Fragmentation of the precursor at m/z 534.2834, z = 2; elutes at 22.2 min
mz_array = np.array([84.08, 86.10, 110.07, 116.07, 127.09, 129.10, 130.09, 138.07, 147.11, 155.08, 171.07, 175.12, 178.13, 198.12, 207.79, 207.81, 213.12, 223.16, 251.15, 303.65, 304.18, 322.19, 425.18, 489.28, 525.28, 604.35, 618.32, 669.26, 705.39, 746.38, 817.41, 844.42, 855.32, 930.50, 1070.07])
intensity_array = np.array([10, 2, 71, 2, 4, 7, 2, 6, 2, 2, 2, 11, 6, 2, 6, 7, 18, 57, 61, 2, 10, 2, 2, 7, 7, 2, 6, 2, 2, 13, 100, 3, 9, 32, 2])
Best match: HLAQEQVSR - 0.99
Modified residues: none; Formula: C44H74N16O15; Calculated monoisotopic mass: 1066.5520 Da; Error: +0.3 ppm; Matched intensity: 79%; Measured neutral mass: 1066.552 Da; Order not fixed by the main ion series: Q6-S8
Marked peaks:
817.41,y7
110.07,Imm-H
251.15,b2
223.16,a2
930.50,y8
746.38,y6
175.12,y1
304.18,b3-H2O
525.28,parent-H2O++
489.28,y4
618.32,y5
86.10,Imm-L/I
322.19,b3

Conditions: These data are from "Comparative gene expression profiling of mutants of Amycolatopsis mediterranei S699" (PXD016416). Sample organism: Amycolatopsis mediterranei S699. Conditions of this sample: material: cells. Protease for the digest: trypsin. The instrument was Q Exactive.